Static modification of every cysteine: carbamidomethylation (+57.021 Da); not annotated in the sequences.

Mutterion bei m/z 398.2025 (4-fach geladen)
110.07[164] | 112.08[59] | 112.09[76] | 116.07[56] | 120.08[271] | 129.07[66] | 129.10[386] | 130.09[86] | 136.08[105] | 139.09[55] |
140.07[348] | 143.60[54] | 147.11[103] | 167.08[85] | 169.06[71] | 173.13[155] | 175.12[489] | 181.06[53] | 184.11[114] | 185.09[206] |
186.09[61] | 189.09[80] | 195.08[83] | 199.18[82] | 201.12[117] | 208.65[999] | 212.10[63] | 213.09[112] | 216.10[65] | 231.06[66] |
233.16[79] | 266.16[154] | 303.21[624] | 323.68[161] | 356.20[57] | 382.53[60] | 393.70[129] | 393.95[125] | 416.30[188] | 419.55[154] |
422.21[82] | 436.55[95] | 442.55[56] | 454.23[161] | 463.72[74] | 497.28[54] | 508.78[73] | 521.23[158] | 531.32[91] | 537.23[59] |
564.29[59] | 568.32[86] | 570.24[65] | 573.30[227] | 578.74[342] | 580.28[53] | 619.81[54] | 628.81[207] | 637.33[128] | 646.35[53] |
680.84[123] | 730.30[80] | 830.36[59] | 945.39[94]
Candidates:
1. QTSQERVDDDLKR [very high, 99%]
Modified residues: none
Chemical formula: C63H108N22O26
Precursor mass error: +0.2 ppm
Cleavages seen: 9 of 12
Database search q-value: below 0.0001
Protein: Envoplakin a (evpla, A0A671YGU6)
Taxon: Sparus aurata
Residues whose order the peaks leave open: Q1-T2, R6-D8
Interpreted peaks: 112.09 [immonium R-NH3], 143.60 [y2-NH3++], 175.12 [y1], 189.09 [internal TS], 208.65 [y3++], 212.10 [b2-H2O], 213.09 [b2-NH3], 216.10 [internal SQ], 231.06 [internal DD], 266.16 [y4++], 303.21 [y2], 323.68 [y5++], 382.53 [y9+++], 393.70 [precursor-H2O++++], 393.95 [precursor-NH3++++], 416.30 [y3], 422.21 [y7-NH3++], 454.23 [y11+++], 463.72 [b8-H2O++], 508.78 [y8++], 521.23 [b9-H2O++], 531.32 [y4], 564.29 [y9-H2O++], 573.30 [y9++], 578.74 [b10-H2O++], 628.81 [y10-NH3++], 637.33 [y10++], 646.35 [y5], 680.84 [y11++]

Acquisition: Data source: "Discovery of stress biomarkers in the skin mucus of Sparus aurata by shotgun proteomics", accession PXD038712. The material is from Sparus aurata. Recorded for this sample: material: skin mucus; treatment: hypoxia. The peptides come from proteins digested with trypsin. Acquisition instrument: Q Exactive.